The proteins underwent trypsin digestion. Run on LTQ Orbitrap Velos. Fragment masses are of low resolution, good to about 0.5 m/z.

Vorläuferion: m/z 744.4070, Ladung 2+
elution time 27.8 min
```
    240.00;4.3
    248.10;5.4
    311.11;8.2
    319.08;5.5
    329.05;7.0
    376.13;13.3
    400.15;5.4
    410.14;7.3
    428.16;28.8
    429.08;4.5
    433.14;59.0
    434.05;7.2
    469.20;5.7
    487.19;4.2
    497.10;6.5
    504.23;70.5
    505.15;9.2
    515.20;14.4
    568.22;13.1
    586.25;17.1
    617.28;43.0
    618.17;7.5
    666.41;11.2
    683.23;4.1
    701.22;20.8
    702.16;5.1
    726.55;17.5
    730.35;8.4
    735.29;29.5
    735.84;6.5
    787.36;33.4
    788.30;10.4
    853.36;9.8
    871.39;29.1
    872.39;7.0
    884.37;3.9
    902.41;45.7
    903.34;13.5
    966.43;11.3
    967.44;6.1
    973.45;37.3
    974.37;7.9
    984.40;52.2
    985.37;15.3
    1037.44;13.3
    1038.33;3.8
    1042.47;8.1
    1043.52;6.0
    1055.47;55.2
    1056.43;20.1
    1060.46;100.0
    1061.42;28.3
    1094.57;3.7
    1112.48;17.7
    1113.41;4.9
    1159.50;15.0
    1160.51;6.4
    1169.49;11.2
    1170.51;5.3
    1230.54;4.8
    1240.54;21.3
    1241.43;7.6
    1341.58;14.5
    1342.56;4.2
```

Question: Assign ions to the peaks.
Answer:
y2 +TK: 248.10
y3 +A: 319.08
y4 +G: 376.13
y5 +G: 433.14
y6 +A: 504.23
y7 +L: 617.28
y8 +L: 730.35
y9 +G: 787.36
y10 +D: 902.41
y11 +A: 973.45
y12 +S: 1060.46
y13 +V: 1159.50
y14 +A: 1230.54
y15²⁺ +T: 666.41
b4: 329.05
b5 +V: 428.16
b6 +S: 515.20
b7 +A: 586.25
b8 +D: 701.22
b10 +GL: 871.39
b11 +L: 984.40
b12 +A: 1055.47
b13 +G: 1112.48
b14 +G: 1169.49
b15 +A: 1240.54
b16 +T: 1341.58
y10-H2O: 884.37
y12-H2O: 1042.47
b3-H2O: 240.00
b4-H2O: 311.11
b5-H2O: 410.14
b6-H2O: 497.10
b7-H2O: 568.22
b8-H2O: 683.23
b10-H2O: 853.36
b11-H2O: 966.43
b12-H2O: 1037.44
b13-H2O: 1094.57
a5: 400.15
p-H2O²⁺: 735.29
b5 isotope: 429.08
y5 isotope: 434.05
y6 isotope: 505.15
y7 isotope: 618.17
b8 isotope: 702.16
y9 isotope: 788.30
b10 isotope: 872.39
y10 isotope: 903.34
y11 isotope: 974.37
b11 isotope: 985.37
b12-H2O isotope: 1038.33
b12 isotope: 1056.43
y12 isotope: 1061.42
b13 isotope: 1113.41
y13 isotope: 1160.51
b14 isotope: 1170.51
b15 isotope: 1241.43
b16 isotope: 1342.56

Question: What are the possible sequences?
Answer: GVTAVSADGLLAGGATK (secure)

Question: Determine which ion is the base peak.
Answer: The ion y12 gives the peak at m/z 1060.46; it corresponds to the last 12 residues (SADGLLAGGATK), charge 1+.